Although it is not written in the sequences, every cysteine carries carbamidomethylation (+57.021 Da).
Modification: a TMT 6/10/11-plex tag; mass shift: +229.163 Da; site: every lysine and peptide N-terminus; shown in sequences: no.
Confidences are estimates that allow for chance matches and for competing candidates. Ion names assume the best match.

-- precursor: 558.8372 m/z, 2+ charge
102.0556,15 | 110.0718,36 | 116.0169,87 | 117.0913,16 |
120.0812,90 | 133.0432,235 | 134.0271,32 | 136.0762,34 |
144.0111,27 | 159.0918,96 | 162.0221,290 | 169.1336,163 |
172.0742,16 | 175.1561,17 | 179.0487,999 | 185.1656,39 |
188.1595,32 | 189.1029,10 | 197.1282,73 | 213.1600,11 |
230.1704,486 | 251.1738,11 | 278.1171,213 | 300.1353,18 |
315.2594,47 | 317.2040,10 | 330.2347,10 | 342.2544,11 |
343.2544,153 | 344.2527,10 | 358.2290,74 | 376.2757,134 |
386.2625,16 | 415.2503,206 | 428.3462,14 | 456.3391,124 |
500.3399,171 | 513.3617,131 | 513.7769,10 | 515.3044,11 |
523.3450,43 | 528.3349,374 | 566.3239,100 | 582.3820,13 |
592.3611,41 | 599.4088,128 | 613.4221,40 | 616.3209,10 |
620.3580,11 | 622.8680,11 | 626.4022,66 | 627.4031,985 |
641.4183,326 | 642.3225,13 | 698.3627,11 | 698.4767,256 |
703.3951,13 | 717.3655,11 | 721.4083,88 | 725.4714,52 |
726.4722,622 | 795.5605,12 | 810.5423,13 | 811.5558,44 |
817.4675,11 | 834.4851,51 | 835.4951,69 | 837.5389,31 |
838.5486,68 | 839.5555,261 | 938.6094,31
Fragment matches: {"y1": 179.0487, "y2": 278.1171, "b1": 343.2544, "b2": 456.3391, "b3": 513.3617, "b4": 627.4031, "b5": 726.4722, "b6": 839.5555, "a1": 315.2594, "a2": 428.3462, "a4": 599.4088, "a5": 698.4767, "a6": 811.5558, "VL-28 internal": 185.1656, "VL internal": 213.1600, "immonium C(cam)": 133.0432, "whole tag": 230.1704}
Sequences that fit:
1. LLGNVLVC | 99%
Modified residues: only the fixed ones | Precursor mass error: +2.0 ppm | Bonds covered: 7 of 7 | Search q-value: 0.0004 | Observed mass: 1115.660 Da | Specificity: one end was not made by the enzyme | Order not shown by the fragments: none

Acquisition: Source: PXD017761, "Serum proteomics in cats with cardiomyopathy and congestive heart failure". Origin (species): Felis catus. Recorded for this sample: material: serum. Proteins were cut into peptides with trypsin. The mass spectrometer used for acquisition was Q Exactive.